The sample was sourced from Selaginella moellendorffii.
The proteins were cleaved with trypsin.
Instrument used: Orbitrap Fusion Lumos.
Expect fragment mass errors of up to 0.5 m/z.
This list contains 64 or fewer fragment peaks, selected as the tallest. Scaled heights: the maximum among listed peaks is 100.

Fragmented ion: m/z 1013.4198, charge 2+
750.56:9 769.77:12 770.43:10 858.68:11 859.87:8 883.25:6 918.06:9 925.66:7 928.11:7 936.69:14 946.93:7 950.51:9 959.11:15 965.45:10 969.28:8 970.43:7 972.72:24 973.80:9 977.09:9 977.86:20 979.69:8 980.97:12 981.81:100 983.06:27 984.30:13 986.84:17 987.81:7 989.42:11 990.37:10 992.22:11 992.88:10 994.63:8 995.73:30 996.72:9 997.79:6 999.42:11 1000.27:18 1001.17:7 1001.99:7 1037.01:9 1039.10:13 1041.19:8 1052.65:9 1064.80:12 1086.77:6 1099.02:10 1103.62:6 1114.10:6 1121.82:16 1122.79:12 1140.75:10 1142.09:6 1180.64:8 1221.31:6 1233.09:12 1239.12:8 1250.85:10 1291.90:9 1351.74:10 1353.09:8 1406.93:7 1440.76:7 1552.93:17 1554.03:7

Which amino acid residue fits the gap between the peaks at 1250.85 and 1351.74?
The gap is 100.89, which matches threonine (T), residue mass 101.05.

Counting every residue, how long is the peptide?
Number of residues: 17.

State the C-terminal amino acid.
Lysine, i.e. K.

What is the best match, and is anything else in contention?
M(ox)YYSNTEGGAWSTHYDK (prob. 0.99)

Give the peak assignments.
y14 = 1552.93; y10 = 1121.82; y7 = 936.69; y9 = 1064.80; y10+i = 1122.79; y15²⁺ = 858.68; y12 = 1351.74; y11 = 1250.85; y6 = 750.56; y14+i = 1554.03; y10-H2O = 1103.62

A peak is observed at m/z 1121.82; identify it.
mz=1121.82; ion=y10; description=the last 10 residues (GGAWSTHYDK), charge 1+

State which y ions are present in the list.
y6, y7, y9, y10, y11, y12, y14 and y15.

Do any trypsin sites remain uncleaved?
It has none.

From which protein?
Pesticidal crystal protein domain-containing protein (SELMODRAFT_442231, D8RRW2), residues 358 to 374 (not unique: other genes encoding it, 2).